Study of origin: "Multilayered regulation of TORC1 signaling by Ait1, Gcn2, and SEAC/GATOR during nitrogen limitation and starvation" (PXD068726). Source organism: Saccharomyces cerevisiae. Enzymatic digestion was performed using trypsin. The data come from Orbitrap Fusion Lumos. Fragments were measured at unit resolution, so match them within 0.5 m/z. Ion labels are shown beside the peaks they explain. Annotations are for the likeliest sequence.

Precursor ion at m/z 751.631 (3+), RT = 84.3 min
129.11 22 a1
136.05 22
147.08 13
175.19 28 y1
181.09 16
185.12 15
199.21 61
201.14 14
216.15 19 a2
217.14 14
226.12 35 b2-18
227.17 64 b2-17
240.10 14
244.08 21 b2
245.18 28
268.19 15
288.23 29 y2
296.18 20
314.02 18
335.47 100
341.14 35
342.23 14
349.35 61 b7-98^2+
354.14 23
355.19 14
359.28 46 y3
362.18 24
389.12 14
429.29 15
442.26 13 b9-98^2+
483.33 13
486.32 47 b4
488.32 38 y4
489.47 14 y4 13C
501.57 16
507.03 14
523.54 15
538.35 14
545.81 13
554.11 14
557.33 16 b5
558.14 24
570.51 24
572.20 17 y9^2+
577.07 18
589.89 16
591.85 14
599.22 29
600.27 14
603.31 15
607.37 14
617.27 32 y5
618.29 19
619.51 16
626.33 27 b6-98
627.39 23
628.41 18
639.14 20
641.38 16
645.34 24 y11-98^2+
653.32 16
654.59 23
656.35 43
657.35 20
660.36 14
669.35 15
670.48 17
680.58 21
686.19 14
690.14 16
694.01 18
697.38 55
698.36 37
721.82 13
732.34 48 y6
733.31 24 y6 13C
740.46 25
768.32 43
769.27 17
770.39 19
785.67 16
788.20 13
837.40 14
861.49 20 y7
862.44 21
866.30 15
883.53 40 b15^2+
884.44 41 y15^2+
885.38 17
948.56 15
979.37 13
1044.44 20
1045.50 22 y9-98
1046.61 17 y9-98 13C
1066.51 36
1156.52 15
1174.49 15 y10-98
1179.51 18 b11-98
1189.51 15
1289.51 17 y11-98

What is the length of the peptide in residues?
Length: 19 residues.

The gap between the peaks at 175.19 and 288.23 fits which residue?
With a residue mass of 113.08, leucine or isoleucine (L/I) matches the gap of 113.04.

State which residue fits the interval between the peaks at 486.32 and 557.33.
A residue mass of 71.04, that of alanine (A), matches the observed gap of 71.01.

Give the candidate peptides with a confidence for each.
1. RSLEAS[Phospho]AADES[Phospho]DEDEEAIR, 99%

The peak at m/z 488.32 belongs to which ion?
At m/z 488.32: y4, corresponding to the last 4 residues (EAIR), charge 1+.

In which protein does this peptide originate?
Topoisomerase 1-associated factor 1 (TOF1, P53840), residues 1203 to 1221.

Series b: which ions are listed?
b2, b4, b5 and b15.